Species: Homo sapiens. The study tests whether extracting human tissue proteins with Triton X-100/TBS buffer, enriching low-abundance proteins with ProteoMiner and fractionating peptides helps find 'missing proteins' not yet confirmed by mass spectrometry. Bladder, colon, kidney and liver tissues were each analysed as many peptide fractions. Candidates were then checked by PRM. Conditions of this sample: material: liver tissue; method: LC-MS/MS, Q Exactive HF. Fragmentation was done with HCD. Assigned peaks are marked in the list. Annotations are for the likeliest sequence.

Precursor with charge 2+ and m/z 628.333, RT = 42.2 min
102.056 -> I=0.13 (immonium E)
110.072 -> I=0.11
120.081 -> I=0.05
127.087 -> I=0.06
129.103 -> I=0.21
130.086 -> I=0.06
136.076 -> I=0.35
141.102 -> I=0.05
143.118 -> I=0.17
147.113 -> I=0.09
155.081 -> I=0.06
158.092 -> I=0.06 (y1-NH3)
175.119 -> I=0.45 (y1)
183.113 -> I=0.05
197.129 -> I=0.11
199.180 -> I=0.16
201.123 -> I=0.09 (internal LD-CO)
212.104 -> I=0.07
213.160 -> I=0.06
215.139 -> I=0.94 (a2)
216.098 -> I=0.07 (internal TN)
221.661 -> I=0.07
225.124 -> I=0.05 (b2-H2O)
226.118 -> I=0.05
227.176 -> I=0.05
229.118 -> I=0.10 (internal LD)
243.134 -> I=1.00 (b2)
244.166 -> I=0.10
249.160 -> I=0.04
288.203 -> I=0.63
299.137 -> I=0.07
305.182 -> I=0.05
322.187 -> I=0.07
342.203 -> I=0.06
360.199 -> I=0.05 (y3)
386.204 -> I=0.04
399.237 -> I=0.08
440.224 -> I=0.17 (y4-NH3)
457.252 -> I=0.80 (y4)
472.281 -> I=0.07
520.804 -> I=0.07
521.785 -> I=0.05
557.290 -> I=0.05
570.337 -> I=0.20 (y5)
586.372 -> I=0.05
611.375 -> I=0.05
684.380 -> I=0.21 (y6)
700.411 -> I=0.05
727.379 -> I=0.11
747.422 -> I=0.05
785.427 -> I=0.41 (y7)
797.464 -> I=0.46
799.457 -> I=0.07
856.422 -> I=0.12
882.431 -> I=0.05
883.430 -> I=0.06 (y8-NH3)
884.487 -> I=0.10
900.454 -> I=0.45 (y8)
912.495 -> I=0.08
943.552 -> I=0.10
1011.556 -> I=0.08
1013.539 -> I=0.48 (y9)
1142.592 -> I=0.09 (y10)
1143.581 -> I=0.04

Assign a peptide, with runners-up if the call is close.
LELDTNLPANR (probable, 90%)

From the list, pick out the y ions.
y1, y3, y4, y5, y6, y7, y8, y9 and y10.

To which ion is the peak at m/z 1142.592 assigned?
m/z 1142.592 is identified as y10, representing the last 10 residues (ELDTNLPANR), charge 1+.

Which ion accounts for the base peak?
The ion b2 gives the peak at m/z 243.134; it corresponds to the first 2 residues (LE), charge 1+.